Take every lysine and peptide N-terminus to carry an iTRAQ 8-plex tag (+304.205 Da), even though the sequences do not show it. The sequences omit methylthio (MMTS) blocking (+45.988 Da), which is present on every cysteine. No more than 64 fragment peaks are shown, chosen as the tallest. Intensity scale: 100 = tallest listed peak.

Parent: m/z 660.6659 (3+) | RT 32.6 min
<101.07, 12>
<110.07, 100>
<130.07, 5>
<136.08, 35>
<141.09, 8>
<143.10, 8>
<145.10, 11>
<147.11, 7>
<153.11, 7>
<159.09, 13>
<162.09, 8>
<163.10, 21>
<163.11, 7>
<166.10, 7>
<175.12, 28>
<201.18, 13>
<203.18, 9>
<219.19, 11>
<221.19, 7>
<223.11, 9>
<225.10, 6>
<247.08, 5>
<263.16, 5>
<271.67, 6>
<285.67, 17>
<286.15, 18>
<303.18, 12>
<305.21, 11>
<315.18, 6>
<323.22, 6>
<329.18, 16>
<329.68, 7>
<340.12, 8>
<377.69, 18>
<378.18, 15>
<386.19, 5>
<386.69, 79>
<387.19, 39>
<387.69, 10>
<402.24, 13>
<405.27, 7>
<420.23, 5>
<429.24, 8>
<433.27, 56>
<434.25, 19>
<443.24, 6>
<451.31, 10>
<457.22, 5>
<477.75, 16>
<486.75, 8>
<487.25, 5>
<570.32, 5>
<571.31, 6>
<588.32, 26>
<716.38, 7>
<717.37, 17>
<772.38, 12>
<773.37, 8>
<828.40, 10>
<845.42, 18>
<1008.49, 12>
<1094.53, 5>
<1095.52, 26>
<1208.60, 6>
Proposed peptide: QHSDISYQEWVQR
Probability: 0.99
Modified residues: only the fixed ones; Chemical formula: C80[13C]7H130N25[15N]O27; Calculated monoisotopic mass: 1978.9804 Da; Precursor error: -2.3 ppm; Explained intensity: 66%; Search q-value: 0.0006; Measured neutral mass: 1978.976 Da; Residues whose order the peaks leave open: none
What each peak is:
<101.07, 12> (imm Q)
<110.07, 100> (imm H)
<130.07, 5> (unknown)
<136.08, 35> (imm Y)
<141.09, 8> (unknown)
<143.10, 8> (unknown)
<145.10, 11> (unknown)
<147.11, 7> (unknown)
<153.11, 7> (unknown)
<159.09, 13> (imm W)
<162.09, 8> (unknown)
<163.10, 21> (unknown)
<163.11, 7> (unknown)
<166.10, 7> (unknown)
<175.12, 28> (y1)
<201.18, 13> (unknown)
<203.18, 9> (unknown)
<219.19, 11> (unknown)
<221.19, 7> (unknown)
<223.11, 9> (unknown)
<225.10, 6> (int(HS))
<247.08, 5> (unknown)
<263.16, 5> (unknown)
<271.67, 6> (unknown)
<285.67, 17> (b2²⁺)
<286.15, 18> (y2-NH3)
<303.18, 12> (y2)
<305.21, 11> (unknown)
<315.18, 6> (unknown)
<323.22, 6> (unknown)
<329.18, 16> (b3²⁺)
<329.68, 7> (unknown)
<340.12, 8> (int(HSD))
<377.69, 18> (b4-H2O²⁺)
<378.18, 15> (b4-NH3²⁺)
<386.19, 5> (unknown)
<386.69, 79> (b4²⁺)
<387.19, 39> (unknown)
<387.69, 10> (unknown)
<402.24, 13> (y3)
<405.27, 7> (a1)
<420.23, 5> (unknown)
<429.24, 8> (unknown)
<433.27, 56> (b1)
<434.25, 19> (unknown)
<443.24, 6> (b5²⁺)
<451.31, 10> (unknown)
<457.22, 5> (unknown)
<477.75, 16> (b6-H2O²⁺)
<486.75, 8> (b6²⁺)
<487.25, 5> (unknown)
<570.32, 5> (b2)
<571.31, 6> (unknown)
<588.32, 26> (y4)
<716.38, 7> (unknown)
<717.37, 17> (y5)
<772.38, 12> (b4)
<773.37, 8> (unknown)
<828.40, 10> (y6-NH3)
<845.42, 18> (y6)
<1008.49, 12> (y7)
<1094.53, 5> (unknown)
<1095.52, 26> (y8)
<1208.60, 6> (y9)

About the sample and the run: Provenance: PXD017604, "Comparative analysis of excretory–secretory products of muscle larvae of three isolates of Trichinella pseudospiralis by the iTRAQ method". Sample origin: Trichinella pseudospiralis. The sample: material: excretory-secretory products of muscle larvae; time: muscle larva stage; isolates mixed: USA, Australia, Russia (2 channels each). The proteins had been digested by trypsin. The experiment used Q Exactive as its mass spectrometer.